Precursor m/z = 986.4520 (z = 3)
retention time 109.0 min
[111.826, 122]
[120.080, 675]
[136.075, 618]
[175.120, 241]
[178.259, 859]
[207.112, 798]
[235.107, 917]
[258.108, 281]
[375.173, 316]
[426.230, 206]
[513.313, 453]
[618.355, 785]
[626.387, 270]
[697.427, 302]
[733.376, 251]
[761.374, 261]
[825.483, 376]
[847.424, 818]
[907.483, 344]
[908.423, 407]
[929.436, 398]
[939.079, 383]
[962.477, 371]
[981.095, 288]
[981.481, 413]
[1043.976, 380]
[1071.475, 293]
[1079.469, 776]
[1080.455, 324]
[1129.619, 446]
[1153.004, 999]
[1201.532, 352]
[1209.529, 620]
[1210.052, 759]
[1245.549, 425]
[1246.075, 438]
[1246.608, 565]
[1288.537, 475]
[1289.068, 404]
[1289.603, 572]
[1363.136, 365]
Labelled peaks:
mz,ion
120.080,immonium F
136.075,immonium Y
175.120,y1
207.112,a2
235.107,b2
618.355,y6
733.376,y7
847.424,y8
1043.976,y19++
1079.469,y20++
1153.004,y21++
1246.608,y12
Best match: YAFSALFANDNLFAQGNIDNDLSVSGR, carrying a calcium ion in place of two protons (+37.947 Da) at an undetermined site
How sure: possible

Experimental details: Proteins were proteolysed with trypsin. Fragmentation by HCD.